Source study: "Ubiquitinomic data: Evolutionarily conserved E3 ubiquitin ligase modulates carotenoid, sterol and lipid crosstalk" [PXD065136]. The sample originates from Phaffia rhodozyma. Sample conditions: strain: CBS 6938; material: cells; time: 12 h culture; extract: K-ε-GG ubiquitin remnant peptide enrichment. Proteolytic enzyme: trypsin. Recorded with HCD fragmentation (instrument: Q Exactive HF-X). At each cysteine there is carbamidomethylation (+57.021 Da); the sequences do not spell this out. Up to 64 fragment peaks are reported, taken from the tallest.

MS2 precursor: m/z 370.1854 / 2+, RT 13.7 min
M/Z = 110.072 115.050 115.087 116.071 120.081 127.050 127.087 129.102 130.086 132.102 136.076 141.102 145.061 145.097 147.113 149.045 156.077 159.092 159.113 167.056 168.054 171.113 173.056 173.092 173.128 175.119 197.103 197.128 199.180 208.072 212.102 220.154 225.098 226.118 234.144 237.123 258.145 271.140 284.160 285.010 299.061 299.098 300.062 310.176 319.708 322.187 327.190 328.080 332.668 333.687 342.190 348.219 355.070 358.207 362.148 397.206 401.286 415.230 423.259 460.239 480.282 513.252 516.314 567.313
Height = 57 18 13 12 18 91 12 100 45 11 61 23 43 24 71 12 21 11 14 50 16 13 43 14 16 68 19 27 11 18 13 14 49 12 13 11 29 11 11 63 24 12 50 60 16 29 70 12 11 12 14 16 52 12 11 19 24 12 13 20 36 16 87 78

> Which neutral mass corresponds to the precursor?
738.356 Da; that is (m/z − 1.00728) times 2.

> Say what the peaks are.
y1-H2O+ (129.102) | y1-NH3+ (130.086) | Y immonium (136.076) | a2+ (145.061) | y1+ (147.113) | b2+ (173.056) | int SGL (258.145) | y5++ (284.160) | b4-H2O+ (299.098) | y2+ (310.176) | y6-H2O++ (332.668) | y3+ (423.259) | y4+ (480.282) | y5+ (567.313)

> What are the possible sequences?
  GDSGLYK	0.99

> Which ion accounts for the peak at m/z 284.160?
Ion: y5++. m/z: 284.160. Corresponds to the last 5 residues (SGLYK), charge 2+.

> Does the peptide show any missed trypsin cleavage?
No site was missed.

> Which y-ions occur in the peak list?
y1, y2, y3, y4 and y5.

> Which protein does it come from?
E, gnl, RGN (A0A0F7SU52), residues 124 to 130.